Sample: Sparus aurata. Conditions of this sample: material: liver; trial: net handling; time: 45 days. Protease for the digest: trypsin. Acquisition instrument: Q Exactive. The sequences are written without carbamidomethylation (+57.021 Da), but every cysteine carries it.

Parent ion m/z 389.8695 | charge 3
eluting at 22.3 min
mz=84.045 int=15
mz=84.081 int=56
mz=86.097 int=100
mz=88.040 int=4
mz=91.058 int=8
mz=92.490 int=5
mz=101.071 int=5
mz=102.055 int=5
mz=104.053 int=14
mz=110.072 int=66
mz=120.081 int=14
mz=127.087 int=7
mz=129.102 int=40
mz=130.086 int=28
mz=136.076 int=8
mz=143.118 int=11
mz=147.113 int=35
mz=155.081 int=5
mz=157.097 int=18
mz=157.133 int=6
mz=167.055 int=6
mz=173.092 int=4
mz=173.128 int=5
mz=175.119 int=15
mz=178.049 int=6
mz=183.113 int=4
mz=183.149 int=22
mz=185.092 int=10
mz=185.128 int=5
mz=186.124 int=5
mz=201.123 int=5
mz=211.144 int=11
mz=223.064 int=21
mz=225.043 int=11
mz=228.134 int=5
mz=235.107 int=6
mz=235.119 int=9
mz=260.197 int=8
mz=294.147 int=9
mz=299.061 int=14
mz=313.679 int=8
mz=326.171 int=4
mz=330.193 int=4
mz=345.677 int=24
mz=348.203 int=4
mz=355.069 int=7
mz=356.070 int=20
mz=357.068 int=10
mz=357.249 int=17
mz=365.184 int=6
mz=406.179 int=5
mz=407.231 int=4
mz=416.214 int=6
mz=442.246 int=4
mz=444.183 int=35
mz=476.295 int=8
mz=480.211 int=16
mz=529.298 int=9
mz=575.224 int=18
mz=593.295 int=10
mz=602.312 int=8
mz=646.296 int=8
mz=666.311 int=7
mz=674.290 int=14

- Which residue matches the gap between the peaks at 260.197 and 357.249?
  Subtraction gives 97.052, which matches the residue mass of proline (P) (97.053).

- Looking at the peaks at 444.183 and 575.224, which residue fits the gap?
  Subtraction gives 131.041, which matches the residue mass of methionine (M) (131.040).

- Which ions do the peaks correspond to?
  - 84.081: Imm-K-NH3
- 86.097: Imm-L/I
- 88.040: Imm-D
- 104.053: Imm-M
- 110.072: Imm-H
- 129.102: y1-H2O
- 130.086: y1-NH3
- 147.113: y1
- 260.197: y2
- 348.203: int HPL
- 357.249: y3
- 406.179: b7^2
- 444.183: b4
- 476.295: y4-H2O
- 575.224: b5
- 646.296: a6
- 674.290: b6

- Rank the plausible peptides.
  {"RGDDMVHPLK": "confident"}